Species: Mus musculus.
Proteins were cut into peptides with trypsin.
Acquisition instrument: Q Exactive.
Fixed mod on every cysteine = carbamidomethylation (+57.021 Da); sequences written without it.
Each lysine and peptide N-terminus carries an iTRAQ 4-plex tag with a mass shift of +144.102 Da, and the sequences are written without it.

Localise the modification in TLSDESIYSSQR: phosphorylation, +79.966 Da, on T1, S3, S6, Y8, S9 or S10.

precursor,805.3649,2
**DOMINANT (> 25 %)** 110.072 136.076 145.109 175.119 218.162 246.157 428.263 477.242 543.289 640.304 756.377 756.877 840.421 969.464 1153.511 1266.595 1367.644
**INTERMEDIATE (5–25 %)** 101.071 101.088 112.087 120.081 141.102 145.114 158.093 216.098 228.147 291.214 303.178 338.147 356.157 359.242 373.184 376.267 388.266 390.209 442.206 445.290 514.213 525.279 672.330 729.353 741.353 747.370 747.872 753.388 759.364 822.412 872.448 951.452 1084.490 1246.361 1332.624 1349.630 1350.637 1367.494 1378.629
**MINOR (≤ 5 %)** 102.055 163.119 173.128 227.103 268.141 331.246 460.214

The ions b1 at 246.157 and b2 at 359.242 fit S3 and not T1. Fits S3, not S6: y7 at 840.421, y8 at 969.464 and y9 at 1084.490. Checked against y5 at 640.304, y7 at 840.421 and y8 at 969.464: S3 fits, no fit for Y8. The modified residue is S3: TLS(+79.97)DESIYSSQR.

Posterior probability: 0.99
Peak identities:
ion	m/z
y1	175.12
y2	303.18
y3	390.21
y4	477.24
y5	640.30
y6	753.39
y7	840.42
y8	969.46
y9	1084.49
b1	246.16
b2	359.24
y1-17	158.09
y3-17	373.18
y4-17	460.21
y7-18	822.41
y8-18	951.45
y10-98	1153.51
y11-98	1266.60
b3-98	428.26
b4-98	543.29
b5-98	672.33
b6-98	759.36
b7-98	872.45
a1	218.16
a2	331.25
p-98^2+	756.38
internal SQ	216.10
Q immonium	101.07
E immonium	102.06
R-17 immonium	112.09
Y immonium	136.08
whole tag	145.11
p-98^2+ isotope	756.88